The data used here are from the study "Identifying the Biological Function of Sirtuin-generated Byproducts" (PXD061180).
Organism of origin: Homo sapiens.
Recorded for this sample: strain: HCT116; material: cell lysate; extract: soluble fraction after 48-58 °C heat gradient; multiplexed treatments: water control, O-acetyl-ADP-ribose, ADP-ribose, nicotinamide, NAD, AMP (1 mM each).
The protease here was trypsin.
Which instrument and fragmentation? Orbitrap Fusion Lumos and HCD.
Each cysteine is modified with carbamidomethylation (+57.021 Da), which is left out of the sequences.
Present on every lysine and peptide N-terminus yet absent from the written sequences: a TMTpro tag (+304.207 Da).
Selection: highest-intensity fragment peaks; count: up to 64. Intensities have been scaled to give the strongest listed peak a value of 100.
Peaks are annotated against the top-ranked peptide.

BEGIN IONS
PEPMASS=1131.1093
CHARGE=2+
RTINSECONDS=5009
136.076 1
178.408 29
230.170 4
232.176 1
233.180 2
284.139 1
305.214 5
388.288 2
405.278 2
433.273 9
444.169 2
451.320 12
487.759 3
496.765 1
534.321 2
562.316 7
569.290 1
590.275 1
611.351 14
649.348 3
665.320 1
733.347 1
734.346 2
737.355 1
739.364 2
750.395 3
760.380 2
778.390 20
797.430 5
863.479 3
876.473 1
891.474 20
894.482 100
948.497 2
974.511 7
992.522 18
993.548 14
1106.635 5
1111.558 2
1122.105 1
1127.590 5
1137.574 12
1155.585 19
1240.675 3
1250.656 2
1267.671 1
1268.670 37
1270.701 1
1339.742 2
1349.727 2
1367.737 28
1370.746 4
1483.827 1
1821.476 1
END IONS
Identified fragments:
- y1, 451.32
- y2, 611.35
- y3, 797.43
- y4, 894.48
- y5, 993.55
- y6, 1106.64
- y8, 1370.75
- y9, 1483.83
- b1, 433.27
- b2, 562.32
- b3, 649.35
- b4, 778.39
- b5, 891.47
- b6, 992.52
- b7, 1155.59
- b8, 1268.67
- b9, 1367.74
- y4-H2O, 876.47
- b4-H2O, 760.38
- b6-H2O, 974.51
- b7-H2O, 1137.57
- b8-H2O, 1250.66
- b9-H2O, 1349.73
- a1, 405.28
- a2, 534.32
- a4, 750.40
- a5, 863.48
- a7, 1127.59
- a8, 1240.68
- a9, 1339.74
- precursor-H2O(2+), 1122.11
- internal PW, 284.14
- internal PWC, 444.17
- immonium Y, 136.08
- whole tag, 305.21
Shortlist:
1. QESEITYLVPWCK	99%
Modifications: only the fixed ones | Molecular formula: C91[13C]14H163N19[15N]4O29S | Calculated mass: 2260.2059 Da | Mass error: -0.8 ppm | From protein: Protein NipSnap homolog 3A (NIPSNAP3A, Q9UFN0) | Residues: 124-136 | Organism: Homo sapiens | Precursor neutral mass: 2260.204 Da | Stretches of unproven order: none